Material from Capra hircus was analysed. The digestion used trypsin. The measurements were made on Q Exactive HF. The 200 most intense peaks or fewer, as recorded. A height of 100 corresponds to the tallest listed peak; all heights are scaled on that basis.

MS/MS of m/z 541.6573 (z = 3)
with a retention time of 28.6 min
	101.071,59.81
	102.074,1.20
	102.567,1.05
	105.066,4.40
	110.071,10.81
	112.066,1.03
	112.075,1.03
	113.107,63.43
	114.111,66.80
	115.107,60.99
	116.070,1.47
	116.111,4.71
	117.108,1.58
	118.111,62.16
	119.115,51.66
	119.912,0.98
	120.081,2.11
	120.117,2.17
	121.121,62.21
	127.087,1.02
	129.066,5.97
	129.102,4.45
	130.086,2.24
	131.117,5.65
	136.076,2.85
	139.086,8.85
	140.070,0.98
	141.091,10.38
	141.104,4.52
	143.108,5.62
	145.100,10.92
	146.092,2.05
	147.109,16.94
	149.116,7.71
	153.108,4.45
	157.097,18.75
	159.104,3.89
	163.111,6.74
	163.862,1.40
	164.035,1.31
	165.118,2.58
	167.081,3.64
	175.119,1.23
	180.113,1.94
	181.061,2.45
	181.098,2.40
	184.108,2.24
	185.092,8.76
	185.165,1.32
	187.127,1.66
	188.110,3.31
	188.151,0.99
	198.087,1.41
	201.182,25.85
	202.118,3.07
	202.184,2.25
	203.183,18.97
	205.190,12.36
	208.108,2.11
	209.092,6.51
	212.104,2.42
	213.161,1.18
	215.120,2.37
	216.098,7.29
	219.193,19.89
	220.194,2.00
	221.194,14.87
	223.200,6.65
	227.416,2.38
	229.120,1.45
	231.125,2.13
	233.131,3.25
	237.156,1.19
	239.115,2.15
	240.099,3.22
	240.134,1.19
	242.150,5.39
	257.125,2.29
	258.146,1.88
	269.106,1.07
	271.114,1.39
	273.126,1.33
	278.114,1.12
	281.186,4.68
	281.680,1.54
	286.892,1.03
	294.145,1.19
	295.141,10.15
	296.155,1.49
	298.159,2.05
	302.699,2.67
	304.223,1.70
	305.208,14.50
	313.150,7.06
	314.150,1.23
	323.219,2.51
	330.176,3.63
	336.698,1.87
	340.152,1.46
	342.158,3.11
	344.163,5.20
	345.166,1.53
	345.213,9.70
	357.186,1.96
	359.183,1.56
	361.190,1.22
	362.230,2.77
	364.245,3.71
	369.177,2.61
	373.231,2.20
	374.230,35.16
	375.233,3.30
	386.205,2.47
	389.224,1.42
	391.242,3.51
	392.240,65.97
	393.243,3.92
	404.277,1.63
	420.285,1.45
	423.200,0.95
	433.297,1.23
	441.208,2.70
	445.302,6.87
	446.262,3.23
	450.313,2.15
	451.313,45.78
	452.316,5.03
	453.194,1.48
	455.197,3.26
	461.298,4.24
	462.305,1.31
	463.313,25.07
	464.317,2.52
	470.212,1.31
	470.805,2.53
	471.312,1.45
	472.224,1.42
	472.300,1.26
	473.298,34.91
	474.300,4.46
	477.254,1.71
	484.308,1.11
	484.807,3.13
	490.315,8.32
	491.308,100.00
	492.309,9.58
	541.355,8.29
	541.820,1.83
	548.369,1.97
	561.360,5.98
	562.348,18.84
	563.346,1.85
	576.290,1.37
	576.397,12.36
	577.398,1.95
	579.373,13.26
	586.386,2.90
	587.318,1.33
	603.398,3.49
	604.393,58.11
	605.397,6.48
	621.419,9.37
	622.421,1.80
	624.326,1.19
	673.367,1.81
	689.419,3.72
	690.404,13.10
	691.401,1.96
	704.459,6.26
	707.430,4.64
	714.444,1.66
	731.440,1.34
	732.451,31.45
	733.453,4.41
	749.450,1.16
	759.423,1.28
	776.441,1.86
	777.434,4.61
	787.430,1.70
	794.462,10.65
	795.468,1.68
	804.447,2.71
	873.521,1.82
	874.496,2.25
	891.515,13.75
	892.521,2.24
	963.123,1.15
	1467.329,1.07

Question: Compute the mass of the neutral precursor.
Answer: Taking the proton mass 1.00728 off the m/z and then multiplying by 3 gives 1621.950 Da.

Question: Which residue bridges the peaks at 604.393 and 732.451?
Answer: The difference is 128.058, which corresponds to glutamine (Q), residue mass 128.059.

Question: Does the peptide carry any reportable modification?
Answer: Yes. Reportable: an iTRAQ 8-plex tag on the N-terminus and an iTRAQ 8-plex tag on K9.

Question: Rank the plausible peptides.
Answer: [iTRAQ8plex]-SVLQPSQQK[iTRAQ8plex]
Probability: 0.99

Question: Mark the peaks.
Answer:
m/z 101.071: Q immonium
m/z 102.074: Q immonium isotope
m/z 113.107: tag reporter
m/z 114.111: tag reporter
m/z 115.107: tag reporter
m/z 116.111: tag reporter
m/z 117.108: tag reporter
m/z 118.111: tag reporter
m/z 119.115: tag reporter
m/z 120.117: tag reporter
m/z 121.121: tag reporter
m/z 157.097: internal-PS-CO
m/z 167.081: internal-PS-H2O
m/z 185.092: internal-PS
m/z 198.087: internal-SQ-H2O
m/z 216.098: internal-SQ
m/z 242.150: internal-LQ
m/z 257.125: internal-QQ
m/z 281.680: y(2)-NH3^2+
m/z 295.141: internal-QPS-H2O
m/z 305.208: intact tag
m/z 313.150: internal-QPS
m/z 314.150: internal-QPS isotope
m/z 364.245: a(1)
m/z 389.224: y(4)-NH3^2+
m/z 392.240: b(1)
m/z 393.243: b(1) isotope
m/z 441.208: internal-QPSQ
m/z 446.262: y(5)^2+
m/z 451.313: y(1)
m/z 452.316: y(1) isotope
m/z 463.313: a(2)
m/z 464.317: a(2) isotope
m/z 473.298: b(2)-H2O
m/z 474.300: b(2)-H2O isotope
m/z 491.308: b(2)
m/z 492.309: b(2) isotope
m/z 561.360: y(2)-H2O
m/z 562.348: y(2)-NH3
m/z 563.346: y(2)-NH3 isotope
m/z 576.397: a(3)
m/z 577.398: a(3) isotope
m/z 579.373: y(2)
m/z 586.386: b(3)-H2O
m/z 604.393: b(3)
m/z 605.397: b(3) isotope
m/z 689.419: y(3)-H2O
m/z 690.404: y(3)-NH3
m/z 691.401: y(3)-NH3 isotope
m/z 704.459: a(4)
m/z 707.430: y(3)
m/z 714.444: b(4)-H2O
m/z 732.451: b(4)
m/z 733.453: b(4) isotope
m/z 777.434: y(4)-NH3
m/z 794.462: y(4)
m/z 795.468: y(4) isotope
m/z 874.496: y(5)-NH3
m/z 891.515: y(5)
m/z 892.521: y(5) isotope

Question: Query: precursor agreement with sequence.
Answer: theoretical_mz=541.6610; error=-6.9 ppm.

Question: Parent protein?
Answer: Nck-associated protein 1 (NCKAP1, A0A452E1J8), residues 4 to 12 (other genes whose proteins hold it: 2).

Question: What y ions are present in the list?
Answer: y1, y2, y3, y4 and y5.